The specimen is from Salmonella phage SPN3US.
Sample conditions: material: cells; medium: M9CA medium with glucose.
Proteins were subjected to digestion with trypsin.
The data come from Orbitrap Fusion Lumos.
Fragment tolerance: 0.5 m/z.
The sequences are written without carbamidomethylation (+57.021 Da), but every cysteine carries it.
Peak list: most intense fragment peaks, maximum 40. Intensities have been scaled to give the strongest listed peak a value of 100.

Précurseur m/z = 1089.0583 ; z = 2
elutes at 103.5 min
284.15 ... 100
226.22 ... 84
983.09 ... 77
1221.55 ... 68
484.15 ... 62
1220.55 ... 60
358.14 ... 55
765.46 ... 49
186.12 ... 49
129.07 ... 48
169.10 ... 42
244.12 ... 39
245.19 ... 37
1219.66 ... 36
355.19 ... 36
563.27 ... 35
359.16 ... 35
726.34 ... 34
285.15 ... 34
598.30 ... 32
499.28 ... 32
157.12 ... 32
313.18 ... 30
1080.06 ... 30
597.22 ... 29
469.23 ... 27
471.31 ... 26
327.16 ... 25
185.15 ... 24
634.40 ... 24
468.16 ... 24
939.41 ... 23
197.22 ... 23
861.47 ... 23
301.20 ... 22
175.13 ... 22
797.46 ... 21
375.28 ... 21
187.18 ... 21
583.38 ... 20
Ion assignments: y3 +LDK (375.28), y5 +ST (563.27), y6 +A (634.40), y7 +M (765.46), y18++ (983.09), y1-H2O (129.07), y16-H2O++ (861.47), a2 (185.15), precursor-H2O++ (1080.06)
ID: VLPQSGEVQLDFVMASTLDK (0.90)
Modifications: none; Monoisotopic mass: 2176.1086 Da; Matched intensity: 22%; Bond coverage: 5 of 19; Neutral mass: 2176.102 Da; Stretches of unproven order: V1-L2, P3-V13, S16-T17, L18-K20